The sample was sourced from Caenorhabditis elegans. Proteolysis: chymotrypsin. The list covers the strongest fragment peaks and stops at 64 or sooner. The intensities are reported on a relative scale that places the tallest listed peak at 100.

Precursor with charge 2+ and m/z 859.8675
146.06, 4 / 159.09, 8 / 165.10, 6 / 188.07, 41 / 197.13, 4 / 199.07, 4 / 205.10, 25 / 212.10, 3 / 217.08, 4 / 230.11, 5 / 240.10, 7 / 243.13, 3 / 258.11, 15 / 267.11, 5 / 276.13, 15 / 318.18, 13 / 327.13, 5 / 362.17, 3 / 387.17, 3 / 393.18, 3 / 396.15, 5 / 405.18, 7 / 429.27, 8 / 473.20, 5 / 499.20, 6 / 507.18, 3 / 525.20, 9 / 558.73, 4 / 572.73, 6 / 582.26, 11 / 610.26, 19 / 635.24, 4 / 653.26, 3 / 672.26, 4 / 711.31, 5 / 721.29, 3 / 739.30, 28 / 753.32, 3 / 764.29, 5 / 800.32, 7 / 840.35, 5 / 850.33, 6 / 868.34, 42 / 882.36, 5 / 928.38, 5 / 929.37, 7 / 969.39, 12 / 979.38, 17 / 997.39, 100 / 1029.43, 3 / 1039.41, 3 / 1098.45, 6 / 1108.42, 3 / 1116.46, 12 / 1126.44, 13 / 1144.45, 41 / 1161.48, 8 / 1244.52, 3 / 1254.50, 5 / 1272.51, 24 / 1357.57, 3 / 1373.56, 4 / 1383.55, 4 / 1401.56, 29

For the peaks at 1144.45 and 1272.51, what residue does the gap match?
Gap 128.06: glutamine (Q), residue mass 128.06.

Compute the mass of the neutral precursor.
Using (m/z − 1.00728) × 2, the mass is 1717.720 Da.

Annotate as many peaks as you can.
159.09 imm. W; 199.07 b2-H2O; 205.10 y1; 212.10 internal TQ-H2O; 217.08 b2; 230.11 internal TQ; 240.10 internal QE-H2O; 243.13 internal EI; 258.11 internal QE; 267.11 internal HE; 276.13 internal FQ; 318.18 y2; 327.13 b3-H2O; 387.17 internal EFQ-H2O; 396.15 internal HEE; 405.18 internal EFQ; 473.20 b4; 499.20 b8++; 525.20 internal HEEE; 572.73 b9++; 582.26 a5; 610.26 b5; 711.31 a6; 721.29 b6-H2O; 739.30 b6; 840.35 a7; 850.33 b7-H2O; 868.34 b7; 969.39 a8; 979.38 b8-H2O; 997.39 b8; 1116.46 a9; 1126.44 b9-H2O; 1144.45 b9; 1244.52 a10; 1254.50 b10-H2O; 1272.51 b10; 1357.57 y10-NH3; 1373.56 a11; 1383.55 b11-H2O; 1401.56 b11

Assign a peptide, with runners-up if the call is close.
1) DTQQHEEEFQEIW: confident, 99%

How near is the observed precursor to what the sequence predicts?
Expected m/z 859.8683; deviation -0.9 ppm.

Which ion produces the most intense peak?
m/z 997.39 is due to b8, that is, the first 8 residues (DTQQHEEE), charge 1+.

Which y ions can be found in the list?
y1 and y2.

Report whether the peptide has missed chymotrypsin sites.
Cleavage did not occur after F9; the total is 1.